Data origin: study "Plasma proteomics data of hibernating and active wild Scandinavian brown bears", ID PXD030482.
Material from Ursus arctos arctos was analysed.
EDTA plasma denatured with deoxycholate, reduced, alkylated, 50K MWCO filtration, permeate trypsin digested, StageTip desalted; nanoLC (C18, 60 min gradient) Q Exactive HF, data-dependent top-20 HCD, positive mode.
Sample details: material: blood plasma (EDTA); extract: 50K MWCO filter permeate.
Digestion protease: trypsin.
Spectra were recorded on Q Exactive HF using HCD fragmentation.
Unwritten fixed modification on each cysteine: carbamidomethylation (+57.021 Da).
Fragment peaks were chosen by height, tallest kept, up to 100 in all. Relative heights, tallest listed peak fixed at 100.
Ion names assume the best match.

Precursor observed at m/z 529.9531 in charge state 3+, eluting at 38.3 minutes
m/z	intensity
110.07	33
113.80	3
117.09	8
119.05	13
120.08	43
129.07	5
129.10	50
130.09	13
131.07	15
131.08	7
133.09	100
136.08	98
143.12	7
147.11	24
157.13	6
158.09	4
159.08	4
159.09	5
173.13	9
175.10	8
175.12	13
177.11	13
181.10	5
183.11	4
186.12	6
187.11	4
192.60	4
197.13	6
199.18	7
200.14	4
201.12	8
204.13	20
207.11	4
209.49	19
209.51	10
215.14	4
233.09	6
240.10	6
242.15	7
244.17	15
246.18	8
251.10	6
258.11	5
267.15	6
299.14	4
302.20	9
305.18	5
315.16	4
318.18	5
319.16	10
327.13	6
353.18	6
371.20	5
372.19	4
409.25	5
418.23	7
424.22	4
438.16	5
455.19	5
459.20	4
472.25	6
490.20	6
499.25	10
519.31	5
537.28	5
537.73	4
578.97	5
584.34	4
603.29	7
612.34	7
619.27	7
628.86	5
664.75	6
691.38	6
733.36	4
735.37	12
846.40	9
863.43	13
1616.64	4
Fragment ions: y1 +K = 147.11; y2 +V = 246.18; y3 +Y = 409.25; y5 +YY = 735.37; y6 +Q = 863.43; b2 +AG = 129.07; b3 +I = 242.15; b4 +E = 371.20; b5 +Q = 499.25; b6 +L = 612.34; y1-H2O = 129.10; y1-NH3 = 130.09; y6-NH3 = 846.40; b4-H2O = 353.18; a6 = 584.34; int QYY = 455.19; int YYY = 490.20; Y immonium = 136.08
Suggested sequence: AGIEQLIQYYYVK
Match probability: 99%
Precursor neutral mass: 1586.837 Da